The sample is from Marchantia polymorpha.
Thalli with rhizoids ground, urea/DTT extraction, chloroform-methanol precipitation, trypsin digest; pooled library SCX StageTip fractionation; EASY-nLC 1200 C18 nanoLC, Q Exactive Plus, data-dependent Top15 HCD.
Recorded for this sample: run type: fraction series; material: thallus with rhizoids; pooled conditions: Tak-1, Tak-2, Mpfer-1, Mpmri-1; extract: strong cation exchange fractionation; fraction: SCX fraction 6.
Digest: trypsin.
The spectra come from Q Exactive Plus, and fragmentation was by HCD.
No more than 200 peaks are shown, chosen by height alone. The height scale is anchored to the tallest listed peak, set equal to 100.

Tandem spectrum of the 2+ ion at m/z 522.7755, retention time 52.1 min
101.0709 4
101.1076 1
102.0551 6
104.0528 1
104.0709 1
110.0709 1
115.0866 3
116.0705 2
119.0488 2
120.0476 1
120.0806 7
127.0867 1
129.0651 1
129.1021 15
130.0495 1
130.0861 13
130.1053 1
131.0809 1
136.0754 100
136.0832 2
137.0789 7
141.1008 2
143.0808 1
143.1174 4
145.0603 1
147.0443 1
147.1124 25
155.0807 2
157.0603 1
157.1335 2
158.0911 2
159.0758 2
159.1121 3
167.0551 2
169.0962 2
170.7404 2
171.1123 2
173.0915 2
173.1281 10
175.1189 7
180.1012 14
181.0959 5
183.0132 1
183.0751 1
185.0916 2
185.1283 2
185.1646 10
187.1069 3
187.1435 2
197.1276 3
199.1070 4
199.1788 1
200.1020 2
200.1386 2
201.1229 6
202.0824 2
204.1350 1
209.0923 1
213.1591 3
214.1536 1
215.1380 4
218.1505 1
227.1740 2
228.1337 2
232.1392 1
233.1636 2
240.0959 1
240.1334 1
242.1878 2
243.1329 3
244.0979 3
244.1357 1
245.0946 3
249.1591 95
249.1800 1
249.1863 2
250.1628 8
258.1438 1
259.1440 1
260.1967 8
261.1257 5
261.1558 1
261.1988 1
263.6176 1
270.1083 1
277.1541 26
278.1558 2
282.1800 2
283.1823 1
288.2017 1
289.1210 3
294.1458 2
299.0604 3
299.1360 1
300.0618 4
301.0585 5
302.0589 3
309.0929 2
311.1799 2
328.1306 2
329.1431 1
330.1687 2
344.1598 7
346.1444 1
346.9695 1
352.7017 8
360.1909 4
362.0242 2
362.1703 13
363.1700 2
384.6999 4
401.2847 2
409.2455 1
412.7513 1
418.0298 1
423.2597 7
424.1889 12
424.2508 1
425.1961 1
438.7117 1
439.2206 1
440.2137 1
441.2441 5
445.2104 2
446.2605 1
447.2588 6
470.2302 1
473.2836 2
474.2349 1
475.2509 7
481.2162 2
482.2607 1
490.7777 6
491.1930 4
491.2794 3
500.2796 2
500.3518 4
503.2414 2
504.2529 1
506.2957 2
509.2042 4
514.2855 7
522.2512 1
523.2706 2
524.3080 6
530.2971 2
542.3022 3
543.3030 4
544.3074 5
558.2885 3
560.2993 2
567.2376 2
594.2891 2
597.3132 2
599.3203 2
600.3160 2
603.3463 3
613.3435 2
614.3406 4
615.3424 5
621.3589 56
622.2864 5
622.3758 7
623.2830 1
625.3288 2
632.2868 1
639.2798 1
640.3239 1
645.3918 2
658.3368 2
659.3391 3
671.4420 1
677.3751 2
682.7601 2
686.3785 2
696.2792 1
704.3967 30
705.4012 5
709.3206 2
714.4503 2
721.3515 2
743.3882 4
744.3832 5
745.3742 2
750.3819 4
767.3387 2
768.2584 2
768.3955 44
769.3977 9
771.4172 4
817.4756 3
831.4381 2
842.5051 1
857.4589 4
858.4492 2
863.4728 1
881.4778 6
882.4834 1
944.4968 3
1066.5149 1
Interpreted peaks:
Imm-K 101.1076
Imm-M 104.0528
y1-H2O 129.1021
y1-NH3 130.0861
y1-H2O isotope 130.1053
Imm-Y 136.0754
Imm-Y isotope 137.0789
y1 147.1124
internal-PT-CO 171.1123
internal-PT-H2O 181.0959
internal-PT 199.1070
y2-H2O 242.1878
internal-M[Oxidation]P 245.0946
a2 249.1591
a2 isotope 250.1628
b2-H2O 259.1440
y2 260.1967
internal-IM[Oxidation] 261.1257
y2 isotope 261.1988
b2 277.1541
b2 isotope 278.1558
y5^2 311.1799
internal-M[Oxidation]PT-H2O 328.1306
internal-PTY-H2O 344.1598
internal-M[Oxidation]PT 346.1444
y6-CH4SO^2 352.7017
b3-CH4SO 360.1909
internal-PTY 362.1703
internal-PTY isotope 363.1700
y6^2 384.6999
y7-CH4SO^2 409.2455
y3 423.2597
b3 424.1889
b3 isotope 425.1961
y7^2 441.2441
internal-PTYI 475.2509
prec-CH4SO^2 490.7777
prec-CH4SO^2 isotope 491.2794
y4-H2O 506.2957
internal-M[Oxidation]PTY 509.2042
b5-CH4SO 558.2885
y5-H2O 603.3463
y5 621.3589
b5 622.2864
y6-CH4SO 704.3967
y6-CH4SO isotope 705.4012
b6-CH4SO 721.3515
y6-H2O 750.3819
b6-H2O 767.3387
y6 768.3955
y6 isotope 769.3977
y7-CH4SO 817.4756
y7-H2O 863.4728
y7 881.4778
y7 isotope 882.4834
Peptide call: YIM[Oxidation]PTYIK (99%)
Modifications: oxidation on M3; Formula: C50H77N9O13S; Calculated mass: 1043.5362 Da; Error: +0.3 ppm; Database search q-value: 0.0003; Precursor neutral mass: 1043.536 Da; Residues the ladder does not order: P4-T5